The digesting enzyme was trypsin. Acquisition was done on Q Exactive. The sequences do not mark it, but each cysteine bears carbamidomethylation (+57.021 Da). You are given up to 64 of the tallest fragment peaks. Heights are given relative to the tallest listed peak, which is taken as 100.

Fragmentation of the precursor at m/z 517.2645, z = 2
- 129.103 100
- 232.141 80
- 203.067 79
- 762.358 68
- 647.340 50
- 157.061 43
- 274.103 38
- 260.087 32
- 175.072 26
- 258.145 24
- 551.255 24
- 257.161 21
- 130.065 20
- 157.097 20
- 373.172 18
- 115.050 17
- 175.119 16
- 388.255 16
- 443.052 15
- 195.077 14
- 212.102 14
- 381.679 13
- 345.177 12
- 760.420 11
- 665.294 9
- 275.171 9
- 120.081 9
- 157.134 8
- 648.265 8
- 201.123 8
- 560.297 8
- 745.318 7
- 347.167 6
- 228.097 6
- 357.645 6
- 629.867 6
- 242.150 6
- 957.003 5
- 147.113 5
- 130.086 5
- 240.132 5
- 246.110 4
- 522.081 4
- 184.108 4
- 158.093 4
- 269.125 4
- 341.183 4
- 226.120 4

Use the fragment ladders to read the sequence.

In neutral form, the 2+ precursor at m/z 517.2645 has a mass of 1032.514 Da.

Reading from the C-terminal end, the y series starts at water plus a proton (19.018):
y1 147.113: +128.095 = K
y2 275.171: +128.058 = Q
y3 388.255: +113.084 = L/I
y5 560.297: +172.042 = a mass that would fit D + G
y6 647.340: +87.043 = S
y7 760.420: +113.080 = L/I
Beyond the last y ion, up to the whole peptide (MH+): 273.10 = a mass that would fit C(+57.02) + L/I, or S + W

Series: b; read from: N-terminus; start: a proton (1.007):
b2 203.067: +202.060 = a mass that would fit A + M, or D + S
b3 274.103: +71.036 = A

Result: <202.060>ALS<172.042>LQK, incomplete where a mass is shown. L is written for L/I.

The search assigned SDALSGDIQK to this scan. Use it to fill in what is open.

202.060 = SD (calculated 202.059)
172.042 = GD (calculated 172.048)
The peptide's calculated mass is 1032.509 Da.

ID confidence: very strong
Assignments: 147.113 y1, 275.171 y2, 388.255 y3, 560.297 y5, 647.340 y6, 760.420 y7, 203.067 b2, 274.103 b3, 129.103 y1-H2O, 130.086 y1-NH3, 257.161 y2-H2O, 258.145 y2-NH3, 175.072 a2, 246.110 a3, 260.087 internal SGD, 373.172 internal LSGD